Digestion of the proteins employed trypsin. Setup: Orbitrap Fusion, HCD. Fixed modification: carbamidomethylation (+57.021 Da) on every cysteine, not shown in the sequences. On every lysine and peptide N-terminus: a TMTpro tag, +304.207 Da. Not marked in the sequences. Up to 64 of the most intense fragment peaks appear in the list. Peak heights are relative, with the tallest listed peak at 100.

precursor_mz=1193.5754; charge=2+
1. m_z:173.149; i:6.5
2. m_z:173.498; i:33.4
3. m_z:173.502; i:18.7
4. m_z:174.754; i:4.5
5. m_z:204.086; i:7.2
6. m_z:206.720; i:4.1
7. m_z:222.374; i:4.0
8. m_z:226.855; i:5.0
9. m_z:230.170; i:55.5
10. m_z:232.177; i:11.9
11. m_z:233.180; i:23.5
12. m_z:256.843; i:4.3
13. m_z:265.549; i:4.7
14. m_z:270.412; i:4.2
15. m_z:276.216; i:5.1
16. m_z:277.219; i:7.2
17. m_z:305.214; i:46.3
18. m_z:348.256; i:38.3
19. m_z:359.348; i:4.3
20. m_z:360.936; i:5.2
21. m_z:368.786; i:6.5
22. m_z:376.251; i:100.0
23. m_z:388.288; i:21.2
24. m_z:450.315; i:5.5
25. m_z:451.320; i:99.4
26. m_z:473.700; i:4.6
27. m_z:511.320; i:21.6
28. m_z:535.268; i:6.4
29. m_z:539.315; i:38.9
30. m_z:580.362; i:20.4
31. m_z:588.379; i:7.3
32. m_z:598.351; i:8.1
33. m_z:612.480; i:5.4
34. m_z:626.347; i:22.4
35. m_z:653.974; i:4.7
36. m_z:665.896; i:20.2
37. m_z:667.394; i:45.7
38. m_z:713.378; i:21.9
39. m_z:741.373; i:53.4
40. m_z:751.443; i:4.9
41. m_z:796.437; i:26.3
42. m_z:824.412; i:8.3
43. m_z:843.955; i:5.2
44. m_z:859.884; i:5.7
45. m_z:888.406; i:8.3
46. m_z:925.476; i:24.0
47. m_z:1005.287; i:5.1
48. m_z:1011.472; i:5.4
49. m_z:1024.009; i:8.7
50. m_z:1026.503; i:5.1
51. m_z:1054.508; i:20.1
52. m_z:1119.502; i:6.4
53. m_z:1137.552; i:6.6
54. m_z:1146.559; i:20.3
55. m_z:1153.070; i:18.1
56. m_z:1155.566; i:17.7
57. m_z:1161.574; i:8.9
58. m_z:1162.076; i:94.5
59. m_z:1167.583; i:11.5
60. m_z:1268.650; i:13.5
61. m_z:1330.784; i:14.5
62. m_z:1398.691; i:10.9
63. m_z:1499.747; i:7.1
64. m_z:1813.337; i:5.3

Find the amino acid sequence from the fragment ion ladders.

The 2+ precursor at m/z 1193.5754 corresponds to a neutral mass of 2385.136 Da.

The y series is read from the C-terminus and starts from water plus a proton (19.018):
y1 451.320: +432.302 = K(+304.21)
y2 580.362: +129.042 = E
y3 667.394: +87.032 = S
y4 796.437: +129.043 = E
y5 925.476: +129.039 = E
y7 1155.566: +230.090 = a gap consistent with E + T, or M + V
y8 1268.650: +113.084 = L/I
Subtract the last y ion from the whole peptide (MH+): 1117.49 = a gap, not read here

Series: b; read from: N-terminus; start: a proton (1.007):
b1 376.251: +375.244 = A with the terminal +304.21
b2 539.315: +163.064 = Y
b3 626.347: +87.032 = S
b4 741.373: +115.026 = D
b5 888.406: +147.033 = M(+15.99)

Given the precursor mass, the b ion at 888.406 and the y ion at 1268.650 break bonds that are 230.09 apart: a gap consistent with E + T, or M + V

Combined: AYSDM(ox)[230.09 Da]L[230.090 Da]EESEK. These steps give only the mass of each gap. L stands for leucine or isoleucine, which have the same mass.

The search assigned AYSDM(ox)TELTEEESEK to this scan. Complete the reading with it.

230.09 = TE (calculated 230.090)
230.090 = TE (calculated 230.090)
The whole peptide comes to 2385.139 Da, against 2385.136 measured.

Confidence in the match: 0.99
Peak assignments: 451.320 = y1, 580.362 = y2, 667.394 = y3, 796.437 = y4, 925.476 = y5, 1155.566 = y7, 1268.650 = y8, 376.251 = b1, 539.315 = b2, 626.347 = b3, 741.373 = b4, 888.406 = b5, 1137.552 = y7-H2O, 824.412 = b5-CH4SO, 1167.583 = b8-CH4SO, 348.256 = a1, 511.320 = a2, 598.351 = a3, 713.378 = a4, 1161.574 = p-CH4SO++, 305.214 = whole tag